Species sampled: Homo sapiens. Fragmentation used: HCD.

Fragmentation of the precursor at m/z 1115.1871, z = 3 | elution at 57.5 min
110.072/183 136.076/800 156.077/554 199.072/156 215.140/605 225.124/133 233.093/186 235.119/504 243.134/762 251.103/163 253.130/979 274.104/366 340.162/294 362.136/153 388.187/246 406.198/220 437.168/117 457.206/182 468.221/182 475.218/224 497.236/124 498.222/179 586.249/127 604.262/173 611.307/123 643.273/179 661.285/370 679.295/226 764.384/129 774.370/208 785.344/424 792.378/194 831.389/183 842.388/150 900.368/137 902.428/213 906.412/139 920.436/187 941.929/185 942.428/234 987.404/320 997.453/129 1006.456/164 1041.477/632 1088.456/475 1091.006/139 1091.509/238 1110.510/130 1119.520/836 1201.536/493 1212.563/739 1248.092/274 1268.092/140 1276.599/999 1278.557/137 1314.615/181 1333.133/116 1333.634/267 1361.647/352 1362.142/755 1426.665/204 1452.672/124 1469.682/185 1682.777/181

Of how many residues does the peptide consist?
A total of 32 residues.

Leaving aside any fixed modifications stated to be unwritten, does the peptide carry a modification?
No reportable modification.

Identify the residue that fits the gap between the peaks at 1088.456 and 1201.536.
Delta = 113.080; match: leucine or isoleucine (L/I) (residue mass 113.084).

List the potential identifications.
ELYSEGLGAWGVAQAEGSSHILTSDSTEQSPH - almost certain

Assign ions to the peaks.
156.077 y1
253.130 y2
340.162 y3
468.221 y4
785.344 y7
900.368 y8
987.404 y9
1088.456 y10
1201.536 y11
1314.615 y12
1682.777 y16
906.412 y17++
941.929 y18++
1041.477 y20++
1091.006 y21++
1119.520 y22++
1212.563 y23++
1248.092 y24++
1276.599 y25++
1333.133 y26++
1361.647 y27++
1469.682 y29++
243.134 b2
406.198 b3
679.295 b6
792.378 b7
920.436 b9
1333.634 b13
235.119 y2-H2O
997.453 y19-NH3++
1110.510 y22-H2O++
225.124 b2-H2O
388.187 b3-H2O
475.218 b4-H2O
604.262 b5-H2O
661.285 b6-H2O
774.370 b7-H2O
831.389 b8-H2O
902.428 b9-H2O
1006.456 b20-H2O++
215.140 a2
764.384 a7
233.093 internal-YS-H2O
251.103 internal-YS
274.104 internal-SEG
437.168 internal-YSEG
110.072 Imm-H
136.076 Imm-Y
942.428 y18++ iso1
1091.509 y21++ iso1
1362.142 y27++ iso1